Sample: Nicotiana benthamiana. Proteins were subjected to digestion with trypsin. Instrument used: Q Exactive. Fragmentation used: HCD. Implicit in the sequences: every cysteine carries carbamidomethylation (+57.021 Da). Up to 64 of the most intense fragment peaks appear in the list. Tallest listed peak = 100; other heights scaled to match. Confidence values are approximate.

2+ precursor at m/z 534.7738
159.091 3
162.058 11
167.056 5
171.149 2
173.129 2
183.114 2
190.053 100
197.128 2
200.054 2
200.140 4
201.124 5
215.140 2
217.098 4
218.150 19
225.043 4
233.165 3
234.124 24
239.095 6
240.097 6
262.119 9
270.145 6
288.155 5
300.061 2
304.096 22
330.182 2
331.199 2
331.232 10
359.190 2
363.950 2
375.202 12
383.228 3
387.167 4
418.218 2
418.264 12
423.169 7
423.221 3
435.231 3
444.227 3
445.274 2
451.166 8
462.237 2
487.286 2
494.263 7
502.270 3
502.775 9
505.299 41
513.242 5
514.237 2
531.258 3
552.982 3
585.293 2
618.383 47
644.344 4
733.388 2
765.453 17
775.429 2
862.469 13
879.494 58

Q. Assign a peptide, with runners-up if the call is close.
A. [Acetyl]-M[Oxidation]NFLSSLAK
Probability correct: 0.99
Alternative assignments: nothing close

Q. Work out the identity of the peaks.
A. a1 = 162.06 | b1 = 190.05 | y2-H2O = 200.14 | y2-NH3 = 201.12 | y2 = 218.15 | int(NF-CO) = 234.12 | b2-CH4SO = 240.10 | int(NF) = 262.12 | int(LSS-H2O) = 270.15 | int(LSS) = 288.16 | b2 = 304.10 | y3 = 331.23 | int(SSLA) = 359.19 | int(NFL) = 375.20 | y7(2+) = 383.23 | b3-CH4SO = 387.17 | y4 = 418.26 | a3 = 423.17 | b3 = 451.17 | int(NFLS) = 462.24 | y5-H2O = 487.29 | precursor-CH4SO(2+) = 502.78 | y5 = 505.30 | y6 = 618.38 | y7 = 765.45 | y8-NH3 = 862.47 | y8 = 879.49

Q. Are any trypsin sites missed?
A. No site was missed.

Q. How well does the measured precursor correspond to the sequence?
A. Theory gives m/z 534.7733; the error is then +0.9 ppm.

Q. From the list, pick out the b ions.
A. b1, b2 and b3.